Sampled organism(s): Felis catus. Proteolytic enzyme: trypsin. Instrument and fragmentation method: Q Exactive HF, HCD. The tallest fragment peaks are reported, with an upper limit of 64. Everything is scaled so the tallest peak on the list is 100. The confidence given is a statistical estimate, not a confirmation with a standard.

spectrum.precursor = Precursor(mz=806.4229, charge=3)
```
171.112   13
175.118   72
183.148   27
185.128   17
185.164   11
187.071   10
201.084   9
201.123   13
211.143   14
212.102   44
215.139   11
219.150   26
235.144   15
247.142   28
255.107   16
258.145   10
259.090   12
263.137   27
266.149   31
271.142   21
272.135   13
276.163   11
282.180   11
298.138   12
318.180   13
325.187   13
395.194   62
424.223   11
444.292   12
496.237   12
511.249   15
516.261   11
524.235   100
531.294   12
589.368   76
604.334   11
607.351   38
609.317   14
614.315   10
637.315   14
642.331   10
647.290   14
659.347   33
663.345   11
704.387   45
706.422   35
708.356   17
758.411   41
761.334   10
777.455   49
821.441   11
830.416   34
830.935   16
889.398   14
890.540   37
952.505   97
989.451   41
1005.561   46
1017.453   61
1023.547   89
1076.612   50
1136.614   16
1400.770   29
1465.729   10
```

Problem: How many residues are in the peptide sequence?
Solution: A total of 22 residues.

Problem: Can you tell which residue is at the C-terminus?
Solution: Arginine, R.

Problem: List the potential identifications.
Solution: DRPFMGGQQPNLADLAVYGVLR [99%]

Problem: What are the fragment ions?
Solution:
  175.118 y1
  444.292 y4
  607.351 y5
  706.422 y6
  777.455 y7
  890.540 y8
  1005.561 y9
  1076.612 y10
  1400.770 y13
  272.135 b2
  516.261 b4
  647.290 b5
  761.334 b7
  889.398 b8
  1017.453 b9
  255.107 b2-NH3
  989.451 a9
  325.187 PNL internal
  511.249 PNLAD internal

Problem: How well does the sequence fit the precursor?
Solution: Since the calculated m/z is 806.4180, the error works out to +6.1 ppm.

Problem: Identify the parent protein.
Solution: Prostaglandin E synthase 2 (PTGES2, A0ABI7YMH3), residues 344 to 365.

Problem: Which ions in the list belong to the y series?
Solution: y1, y4, y5, y6, y7, y8, y9, y10 and y13.

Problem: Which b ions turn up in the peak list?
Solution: b2, b4, b5, b7, b8 and b9.